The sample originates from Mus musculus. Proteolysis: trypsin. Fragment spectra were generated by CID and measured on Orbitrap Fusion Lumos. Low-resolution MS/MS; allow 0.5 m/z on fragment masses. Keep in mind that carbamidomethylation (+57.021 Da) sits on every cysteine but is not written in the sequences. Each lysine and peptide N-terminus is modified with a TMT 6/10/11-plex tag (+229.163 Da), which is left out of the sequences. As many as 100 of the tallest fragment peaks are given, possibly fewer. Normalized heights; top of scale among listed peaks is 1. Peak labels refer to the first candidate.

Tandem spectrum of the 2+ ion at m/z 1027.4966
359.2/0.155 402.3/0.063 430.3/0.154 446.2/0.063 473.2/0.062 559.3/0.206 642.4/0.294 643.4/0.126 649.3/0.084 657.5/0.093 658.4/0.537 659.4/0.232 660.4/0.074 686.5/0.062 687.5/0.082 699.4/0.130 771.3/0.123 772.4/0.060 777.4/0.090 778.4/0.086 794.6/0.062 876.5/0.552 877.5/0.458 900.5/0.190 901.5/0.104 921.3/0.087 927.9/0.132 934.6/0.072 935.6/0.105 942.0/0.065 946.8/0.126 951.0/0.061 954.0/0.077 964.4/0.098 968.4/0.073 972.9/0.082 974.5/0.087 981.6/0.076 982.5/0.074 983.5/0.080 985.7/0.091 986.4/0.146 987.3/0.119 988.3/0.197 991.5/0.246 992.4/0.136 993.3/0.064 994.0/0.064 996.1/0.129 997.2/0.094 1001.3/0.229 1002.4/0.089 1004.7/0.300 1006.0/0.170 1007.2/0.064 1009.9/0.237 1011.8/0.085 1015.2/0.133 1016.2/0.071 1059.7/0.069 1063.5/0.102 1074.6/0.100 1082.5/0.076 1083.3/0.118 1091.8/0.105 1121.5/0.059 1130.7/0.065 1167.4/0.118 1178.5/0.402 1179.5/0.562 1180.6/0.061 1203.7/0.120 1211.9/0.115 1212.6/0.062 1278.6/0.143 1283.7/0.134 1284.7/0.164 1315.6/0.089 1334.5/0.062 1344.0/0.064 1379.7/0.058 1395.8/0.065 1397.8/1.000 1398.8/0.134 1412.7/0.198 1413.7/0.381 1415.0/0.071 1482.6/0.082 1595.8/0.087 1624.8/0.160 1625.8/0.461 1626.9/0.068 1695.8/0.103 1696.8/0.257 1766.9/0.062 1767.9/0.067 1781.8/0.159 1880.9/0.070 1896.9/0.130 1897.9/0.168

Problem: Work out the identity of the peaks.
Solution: y_7 = 777.4, y_8 = 876.5, y_9 = 991.5, y_11 = 1283.7, y_12 = 1412.7, y_14 = 1624.8, y_15 = 1695.8, b_1 = 359.2, b_2 = 430.3, b_4 = 642.4, b_5 = 771.3, b_6 = 934.6, b_7 = 1063.5, b_8 = 1178.5, b_10 = 1334.5, y_9-NH3 = 974.5, y_12-NH3 = 1395.8, a_2 = 402.3, b_4 13C = 643.4, b_5 13C = 772.4, y_9 13C = 992.4

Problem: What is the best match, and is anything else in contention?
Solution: EAPDEYEDVGFIGEVR (99%)

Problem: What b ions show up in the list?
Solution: b1, b2, b4, b5, b6, b7, b8 and b10.

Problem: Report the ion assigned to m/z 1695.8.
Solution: m/z 1695.8: y_15, the last 15 residues (APDEYEDVGFIGEVR), charge 1+.

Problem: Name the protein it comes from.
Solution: Dickkopf-related protein 3 (Dkk3, Q9QUN9), residues 303 to 318.

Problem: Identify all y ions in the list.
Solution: y7, y8, y9, y11, y12, y14 and y15.